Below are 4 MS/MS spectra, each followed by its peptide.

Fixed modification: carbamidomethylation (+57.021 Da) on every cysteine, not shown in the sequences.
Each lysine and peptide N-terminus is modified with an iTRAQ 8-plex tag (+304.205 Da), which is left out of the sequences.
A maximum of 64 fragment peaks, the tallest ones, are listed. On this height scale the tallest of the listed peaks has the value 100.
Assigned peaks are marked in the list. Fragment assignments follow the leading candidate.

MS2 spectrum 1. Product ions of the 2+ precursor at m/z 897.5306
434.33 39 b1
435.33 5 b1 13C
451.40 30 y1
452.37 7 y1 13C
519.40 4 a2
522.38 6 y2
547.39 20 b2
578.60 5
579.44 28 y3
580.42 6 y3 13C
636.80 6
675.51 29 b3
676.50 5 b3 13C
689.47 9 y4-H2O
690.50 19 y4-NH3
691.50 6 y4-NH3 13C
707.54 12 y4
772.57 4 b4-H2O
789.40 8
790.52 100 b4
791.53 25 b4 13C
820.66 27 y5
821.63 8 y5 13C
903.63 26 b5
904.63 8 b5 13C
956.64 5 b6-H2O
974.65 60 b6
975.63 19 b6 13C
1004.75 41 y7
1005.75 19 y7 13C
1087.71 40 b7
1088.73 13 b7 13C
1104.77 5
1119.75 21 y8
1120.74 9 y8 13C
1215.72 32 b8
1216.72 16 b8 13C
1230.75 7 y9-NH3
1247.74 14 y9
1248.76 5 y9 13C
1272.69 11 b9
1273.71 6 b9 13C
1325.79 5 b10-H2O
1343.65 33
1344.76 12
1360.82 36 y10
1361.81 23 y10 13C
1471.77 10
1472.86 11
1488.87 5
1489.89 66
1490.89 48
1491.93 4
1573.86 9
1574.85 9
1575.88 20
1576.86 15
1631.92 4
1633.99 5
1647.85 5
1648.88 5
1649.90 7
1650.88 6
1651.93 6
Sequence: ELQDLALQGAK, probability 0.99
Formula: C65[13C]14H136N20[15N]2O24; Cleavages seen: 10 of 10; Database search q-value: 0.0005

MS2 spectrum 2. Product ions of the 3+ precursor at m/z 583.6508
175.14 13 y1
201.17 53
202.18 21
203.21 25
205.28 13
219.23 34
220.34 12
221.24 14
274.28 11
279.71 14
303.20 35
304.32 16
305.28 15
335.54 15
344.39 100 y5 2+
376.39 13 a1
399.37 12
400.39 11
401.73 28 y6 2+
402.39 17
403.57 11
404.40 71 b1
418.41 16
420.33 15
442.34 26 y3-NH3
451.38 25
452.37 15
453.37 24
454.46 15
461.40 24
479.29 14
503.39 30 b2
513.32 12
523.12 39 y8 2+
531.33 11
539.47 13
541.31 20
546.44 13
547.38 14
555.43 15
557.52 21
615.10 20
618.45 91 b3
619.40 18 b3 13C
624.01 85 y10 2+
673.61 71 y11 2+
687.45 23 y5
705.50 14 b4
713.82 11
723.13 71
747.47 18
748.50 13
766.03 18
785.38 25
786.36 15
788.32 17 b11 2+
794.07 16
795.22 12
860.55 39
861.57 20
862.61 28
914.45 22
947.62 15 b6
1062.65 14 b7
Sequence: VVDSIEDEVQRR, probability 0.99
Formula: C66[13C]7H125N22[15N]O26; Cleavages seen: 7 of 11; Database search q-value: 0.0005

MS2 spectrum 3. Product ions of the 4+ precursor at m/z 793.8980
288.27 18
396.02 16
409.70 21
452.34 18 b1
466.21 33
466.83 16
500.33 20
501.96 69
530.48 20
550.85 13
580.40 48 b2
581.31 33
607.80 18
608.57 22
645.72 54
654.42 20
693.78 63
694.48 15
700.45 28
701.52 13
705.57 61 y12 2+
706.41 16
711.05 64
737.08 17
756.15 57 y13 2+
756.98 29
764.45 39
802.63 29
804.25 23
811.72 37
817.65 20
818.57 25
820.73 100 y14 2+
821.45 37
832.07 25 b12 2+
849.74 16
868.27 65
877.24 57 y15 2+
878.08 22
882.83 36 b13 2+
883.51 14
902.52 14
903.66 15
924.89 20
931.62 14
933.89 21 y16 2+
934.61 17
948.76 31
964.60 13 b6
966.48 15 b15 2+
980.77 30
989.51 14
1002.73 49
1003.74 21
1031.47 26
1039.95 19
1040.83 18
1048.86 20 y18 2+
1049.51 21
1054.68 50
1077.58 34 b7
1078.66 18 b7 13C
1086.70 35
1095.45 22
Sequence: FQPGETLTEILETPATNEQEAEHQR, probability 0.90
Formula: C129[13C]7H214N37[15N]O49; Cleavages seen: 10 of 24; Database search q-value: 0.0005

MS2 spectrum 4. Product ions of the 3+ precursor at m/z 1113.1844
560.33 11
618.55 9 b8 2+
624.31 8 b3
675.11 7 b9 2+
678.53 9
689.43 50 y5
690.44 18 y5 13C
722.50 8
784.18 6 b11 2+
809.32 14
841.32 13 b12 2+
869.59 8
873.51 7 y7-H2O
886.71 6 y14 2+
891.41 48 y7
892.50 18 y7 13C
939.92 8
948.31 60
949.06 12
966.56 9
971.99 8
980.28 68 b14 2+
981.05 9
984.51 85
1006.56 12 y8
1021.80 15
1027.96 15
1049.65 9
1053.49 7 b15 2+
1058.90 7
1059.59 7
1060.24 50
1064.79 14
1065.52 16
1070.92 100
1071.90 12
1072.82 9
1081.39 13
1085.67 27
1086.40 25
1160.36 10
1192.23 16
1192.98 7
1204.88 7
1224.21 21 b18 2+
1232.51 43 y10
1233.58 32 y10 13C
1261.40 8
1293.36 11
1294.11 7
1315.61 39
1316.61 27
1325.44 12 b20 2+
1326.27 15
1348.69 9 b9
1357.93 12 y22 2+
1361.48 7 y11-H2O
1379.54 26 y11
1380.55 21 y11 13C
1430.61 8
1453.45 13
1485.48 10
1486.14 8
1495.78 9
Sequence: GM[+15.9949]DIERVNIAFNYDM[+15.9949]PEDSDTYLHR, probability 0.90
Formula: C136[13C]7H217N38[15N]O49S2; Cleavages seen: 10 of 24; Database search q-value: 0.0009

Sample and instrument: Sampled organism(s): Rattus rattus. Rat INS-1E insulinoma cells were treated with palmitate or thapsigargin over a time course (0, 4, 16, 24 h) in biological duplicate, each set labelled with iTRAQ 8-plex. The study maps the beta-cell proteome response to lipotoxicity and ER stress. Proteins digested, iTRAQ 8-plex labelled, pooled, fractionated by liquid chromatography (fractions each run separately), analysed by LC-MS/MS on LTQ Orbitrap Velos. enzyme=trypsin. Spectra were recorded on LTQ Orbitrap Velos using CID fragmentation. MS2 resolution: low (0.5 m/z tolerance).